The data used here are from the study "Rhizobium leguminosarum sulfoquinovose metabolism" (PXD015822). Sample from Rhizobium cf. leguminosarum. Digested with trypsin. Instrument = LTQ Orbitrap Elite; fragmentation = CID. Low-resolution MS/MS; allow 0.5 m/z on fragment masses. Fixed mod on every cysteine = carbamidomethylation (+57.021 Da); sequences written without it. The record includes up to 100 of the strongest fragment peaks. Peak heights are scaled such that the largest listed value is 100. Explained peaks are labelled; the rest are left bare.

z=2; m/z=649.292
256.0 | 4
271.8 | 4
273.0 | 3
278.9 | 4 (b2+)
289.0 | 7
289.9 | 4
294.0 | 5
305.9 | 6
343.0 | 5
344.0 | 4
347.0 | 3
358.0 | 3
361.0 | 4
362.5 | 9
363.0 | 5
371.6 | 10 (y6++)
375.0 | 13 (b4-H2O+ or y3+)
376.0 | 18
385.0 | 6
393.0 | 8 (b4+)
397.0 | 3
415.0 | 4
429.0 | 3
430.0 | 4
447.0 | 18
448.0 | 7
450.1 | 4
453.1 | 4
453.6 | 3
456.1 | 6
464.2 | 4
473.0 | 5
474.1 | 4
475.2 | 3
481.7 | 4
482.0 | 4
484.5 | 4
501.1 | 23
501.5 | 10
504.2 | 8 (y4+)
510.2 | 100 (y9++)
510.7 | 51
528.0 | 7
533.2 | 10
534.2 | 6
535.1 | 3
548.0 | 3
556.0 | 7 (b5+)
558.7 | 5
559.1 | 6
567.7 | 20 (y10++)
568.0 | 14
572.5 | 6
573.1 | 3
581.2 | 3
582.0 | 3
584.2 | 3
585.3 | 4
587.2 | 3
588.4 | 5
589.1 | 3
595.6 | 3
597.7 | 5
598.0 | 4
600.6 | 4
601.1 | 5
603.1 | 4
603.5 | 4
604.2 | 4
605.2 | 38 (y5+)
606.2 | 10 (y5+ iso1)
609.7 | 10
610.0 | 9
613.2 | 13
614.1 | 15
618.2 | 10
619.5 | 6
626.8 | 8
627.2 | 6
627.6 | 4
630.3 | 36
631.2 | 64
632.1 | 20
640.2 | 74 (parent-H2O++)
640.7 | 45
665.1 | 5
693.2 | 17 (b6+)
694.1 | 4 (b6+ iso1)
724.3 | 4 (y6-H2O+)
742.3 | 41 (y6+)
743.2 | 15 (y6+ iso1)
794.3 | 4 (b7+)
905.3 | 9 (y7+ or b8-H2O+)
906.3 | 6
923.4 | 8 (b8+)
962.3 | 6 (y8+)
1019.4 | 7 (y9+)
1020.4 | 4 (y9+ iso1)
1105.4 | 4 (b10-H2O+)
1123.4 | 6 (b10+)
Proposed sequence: YDGGYHTETVR, 99%
Formula: C56H80N16O20; Monoisotopic mass: 1296.5735 Da; Cleavages seen: 9 of 10; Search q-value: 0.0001; Measured neutral mass: 1296.569 Da